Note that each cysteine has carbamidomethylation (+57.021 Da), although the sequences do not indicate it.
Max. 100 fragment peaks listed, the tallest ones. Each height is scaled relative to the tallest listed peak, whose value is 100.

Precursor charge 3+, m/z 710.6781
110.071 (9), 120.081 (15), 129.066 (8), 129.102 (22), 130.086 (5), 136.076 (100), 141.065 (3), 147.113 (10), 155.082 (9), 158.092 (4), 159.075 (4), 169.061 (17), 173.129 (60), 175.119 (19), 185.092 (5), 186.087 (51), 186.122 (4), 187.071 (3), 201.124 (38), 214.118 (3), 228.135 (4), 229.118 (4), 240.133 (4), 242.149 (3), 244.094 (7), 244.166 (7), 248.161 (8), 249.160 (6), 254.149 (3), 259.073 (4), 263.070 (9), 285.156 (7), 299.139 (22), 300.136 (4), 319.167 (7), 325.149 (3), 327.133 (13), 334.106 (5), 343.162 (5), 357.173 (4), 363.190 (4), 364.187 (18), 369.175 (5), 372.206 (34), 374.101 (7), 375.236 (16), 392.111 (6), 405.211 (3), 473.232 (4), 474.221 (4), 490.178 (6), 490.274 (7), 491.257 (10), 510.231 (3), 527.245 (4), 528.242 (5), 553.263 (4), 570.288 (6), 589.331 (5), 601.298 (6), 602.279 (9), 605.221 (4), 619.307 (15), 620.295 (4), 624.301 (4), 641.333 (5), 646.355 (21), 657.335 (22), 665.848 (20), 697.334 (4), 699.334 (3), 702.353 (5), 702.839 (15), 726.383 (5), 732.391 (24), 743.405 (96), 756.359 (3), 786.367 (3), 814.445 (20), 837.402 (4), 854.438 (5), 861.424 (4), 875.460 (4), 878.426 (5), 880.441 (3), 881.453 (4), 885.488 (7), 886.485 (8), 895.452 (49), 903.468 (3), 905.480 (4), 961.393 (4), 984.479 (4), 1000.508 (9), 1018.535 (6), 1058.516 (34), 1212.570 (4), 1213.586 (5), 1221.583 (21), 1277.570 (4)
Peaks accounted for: {"y1": 175.119, "y3": 375.236, "y5": 589.331, "y6": 646.355, "y7": 743.405, "y7++": 372.206, "y8": 814.445, "y9": 885.488, "y10": 1000.508, "b2": 186.087, "b3": 285.156, "b6": 528.242, "b9": 854.438, "y4-NH3": 473.232, "y7-NH3": 726.383, "b2-NH3": 169.061, "b4-NH3": 325.149, "b6-H2O": 510.231, "b7-NH3": 624.301, "a2": 158.092, "internal-VGG": 214.118, "internal-AAP": 240.133, "internal-GGE": 244.094, "internal-PGV": 254.149, "internal-M(ox)DA": 334.106, "internal-NVE": 343.162, "internal-PGVD": 369.175, "internal-EM(ox)D-H2O": 374.101, "internal-EM(ox)D": 392.111, "y9 M+1": 886.485}
Proposed sequence: GQVGGEINVEM(ox)DAAPGVDLSR (prob. 99%)
Mods: oxidation on M11
Theoretical neutral mass: 2129.0059 Da
Error: +3.1 ppm
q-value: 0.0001
From protein: Keratin, type I cytoskeletal 17 (KRT17, Q04695)
Species: Homo sapiens
Observed mass: 2129.012 Da
Residues whose order the peaks leave open: G1-Q2, G4-E6, I7-V9, E10-M11, V17-D18, L19-S20

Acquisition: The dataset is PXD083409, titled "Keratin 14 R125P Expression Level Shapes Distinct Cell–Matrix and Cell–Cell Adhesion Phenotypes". In terms of species, the sample is from Homo sapiens. Conditions of this sample: material: integrin adhesion complexes from keratinocytes; time: 72 h culture; extract: DTBP-crosslinked integrin adhesion complex isolation, in-gel trypsin digestion. Peptides were produced with trypsin as the protease. What were the spectra measured on? Q Exactive HF.